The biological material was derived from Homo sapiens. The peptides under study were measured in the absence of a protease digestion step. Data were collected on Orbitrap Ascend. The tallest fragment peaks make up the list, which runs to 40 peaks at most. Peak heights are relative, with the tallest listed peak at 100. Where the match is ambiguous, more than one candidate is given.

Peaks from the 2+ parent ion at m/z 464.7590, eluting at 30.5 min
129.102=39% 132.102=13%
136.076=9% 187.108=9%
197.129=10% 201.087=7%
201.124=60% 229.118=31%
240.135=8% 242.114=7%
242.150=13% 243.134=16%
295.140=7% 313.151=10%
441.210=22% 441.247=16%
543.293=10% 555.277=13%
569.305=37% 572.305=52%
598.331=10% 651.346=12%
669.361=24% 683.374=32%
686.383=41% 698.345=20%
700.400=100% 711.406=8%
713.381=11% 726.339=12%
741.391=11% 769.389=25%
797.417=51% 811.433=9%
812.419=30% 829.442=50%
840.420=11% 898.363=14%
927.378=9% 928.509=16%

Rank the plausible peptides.
  VEKPGSAQI (0.99)

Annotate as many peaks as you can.
- y1, 132.102
- a2, 201.124
- b2, 229.118
- int. PGS, 242.114
- y2-18, 242.150
- y2-17, 243.134
- int. PGSA, 313.151
- int. PGSAQ, 441.210
- y6-17, 555.277
- y6, 572.305
- b7-18, 651.346
- b7, 669.361
- y7-17, 683.374
- y7, 700.400
- b8, 797.417
- y8-18, 811.433
- y8-17, 812.419
- y8, 829.442
- precursor, 928.509

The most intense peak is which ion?
Peak at m/z 700.400, assigned y7: the last 7 residues (KPGSAQI), charge 1+.

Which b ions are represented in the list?
b2, b7 and b8.